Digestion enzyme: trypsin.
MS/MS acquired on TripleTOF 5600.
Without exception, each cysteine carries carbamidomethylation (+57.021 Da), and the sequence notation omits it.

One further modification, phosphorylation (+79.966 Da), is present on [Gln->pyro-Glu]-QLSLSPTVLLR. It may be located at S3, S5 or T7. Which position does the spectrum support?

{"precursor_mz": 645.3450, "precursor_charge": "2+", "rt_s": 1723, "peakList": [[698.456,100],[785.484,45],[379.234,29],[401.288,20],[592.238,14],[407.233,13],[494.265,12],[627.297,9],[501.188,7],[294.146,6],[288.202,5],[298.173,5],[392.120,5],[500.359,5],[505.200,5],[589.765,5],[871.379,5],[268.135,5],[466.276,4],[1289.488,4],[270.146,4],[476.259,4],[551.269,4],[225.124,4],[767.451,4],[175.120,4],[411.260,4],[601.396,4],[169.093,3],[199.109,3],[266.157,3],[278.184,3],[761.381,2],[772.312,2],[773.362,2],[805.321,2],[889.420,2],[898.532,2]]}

So it is S3: [Gln->pyro-Glu]-QLS[Phospho]LSPTVLLR. Judged by b3 at 392.120, b4 at 505.200 and y7 at 785.484, the fit is to S3 and not to S5. A fit to b5 at 592.238, y6 at 698.456 and y7 at 785.484 is obtained with S3 and not with T7.

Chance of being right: 99%
Matched peaks: {"175.12": "y1", "199.11": "internal-PT", "225.12": "b2", "288.20": "y2", "294.15": "b3-H3PO4", "392.12": "b3", "401.29": "y3", "407.23": "b4-H3PO4", "411.26": "internal-PTVL", "494.27": "b5-H3PO4", "500.36": "y4", "505.20": "b4", "592.24": "b5", "601.40": "y5", "698.46": "y6", "785.48": "y7", "871.38": "b8-H2O", "889.42": "b8"}